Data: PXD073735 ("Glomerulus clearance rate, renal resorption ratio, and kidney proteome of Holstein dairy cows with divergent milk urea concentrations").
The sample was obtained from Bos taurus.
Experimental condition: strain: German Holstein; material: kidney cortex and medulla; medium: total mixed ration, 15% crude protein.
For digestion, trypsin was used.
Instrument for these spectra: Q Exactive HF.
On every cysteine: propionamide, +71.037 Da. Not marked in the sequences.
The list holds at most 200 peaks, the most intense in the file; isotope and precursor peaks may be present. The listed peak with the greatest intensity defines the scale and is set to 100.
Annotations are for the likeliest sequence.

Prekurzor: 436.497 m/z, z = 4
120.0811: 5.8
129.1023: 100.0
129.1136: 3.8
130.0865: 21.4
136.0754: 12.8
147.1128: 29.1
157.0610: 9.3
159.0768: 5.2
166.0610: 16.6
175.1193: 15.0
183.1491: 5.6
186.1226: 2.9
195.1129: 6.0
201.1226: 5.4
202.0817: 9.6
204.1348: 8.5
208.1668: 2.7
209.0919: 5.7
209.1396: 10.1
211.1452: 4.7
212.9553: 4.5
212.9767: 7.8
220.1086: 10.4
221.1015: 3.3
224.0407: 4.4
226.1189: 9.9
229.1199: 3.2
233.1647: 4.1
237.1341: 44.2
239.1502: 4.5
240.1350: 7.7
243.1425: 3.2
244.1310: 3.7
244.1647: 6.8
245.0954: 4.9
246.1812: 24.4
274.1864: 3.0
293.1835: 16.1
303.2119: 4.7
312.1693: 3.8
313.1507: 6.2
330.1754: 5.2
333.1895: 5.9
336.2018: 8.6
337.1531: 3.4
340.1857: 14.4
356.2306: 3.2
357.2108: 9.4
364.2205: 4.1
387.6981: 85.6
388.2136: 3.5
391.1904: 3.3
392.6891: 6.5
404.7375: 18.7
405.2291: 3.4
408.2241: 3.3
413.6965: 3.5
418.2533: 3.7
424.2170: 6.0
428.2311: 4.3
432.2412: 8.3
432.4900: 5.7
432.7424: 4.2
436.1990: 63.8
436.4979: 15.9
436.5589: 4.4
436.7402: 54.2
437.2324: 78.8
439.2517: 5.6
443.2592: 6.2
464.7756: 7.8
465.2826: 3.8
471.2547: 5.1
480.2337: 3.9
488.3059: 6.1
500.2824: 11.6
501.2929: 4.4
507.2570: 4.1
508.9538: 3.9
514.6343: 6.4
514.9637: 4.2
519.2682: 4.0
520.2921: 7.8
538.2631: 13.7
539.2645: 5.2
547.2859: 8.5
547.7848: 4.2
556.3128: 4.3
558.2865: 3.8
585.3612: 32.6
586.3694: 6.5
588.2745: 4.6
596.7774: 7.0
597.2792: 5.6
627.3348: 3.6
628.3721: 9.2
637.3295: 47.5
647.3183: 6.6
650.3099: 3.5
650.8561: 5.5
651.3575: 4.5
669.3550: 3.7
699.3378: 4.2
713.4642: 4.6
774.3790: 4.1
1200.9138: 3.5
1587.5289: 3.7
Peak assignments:
y1-H2O 129.10
y1-NH3 130.09
y1 147.11
b2 202.08
y2 246.18
y5++ 293.18
b3-H2O 312.17
b3-NH3 313.15
b3 330.18
int. PLE 340.19
int. NKI 356.23
y3-H2O 357.21
precursor-NH3++++ 432.24
precursor-NH3++++ M+1 432.49
precursor-NH3++++ M+2 432.74
precursor++++ 436.50
int. PLEV 439.25
b4 443.26
y8++ 464.78
int. NKID 471.25
y4 488.31
y13+++ 514.63
y13+++ M+1 514.96
y9-H2O++ 520.29
b5 558.29
y5 585.36
y5 M+1 586.37
y11++ 650.86
y11++ M+1 651.36
b6-NH3 669.36
y6 713.46
Putative IDs:
- SNKIDKESQKPLEVK, probability 99%
PTMs: none; Formula: C75H131N21O26; Theoretical neutral mass: 1741.9574 Da; Explained intensity: 33%; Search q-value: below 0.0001; From protein: NADH:ubiquinone oxidoreductase subunit V3 (NDUFV3, A0A3Q1N7L1); Species: Bos taurus; Order taken from the database: S1-N2, K6-E7, S8-Q9, L12-E13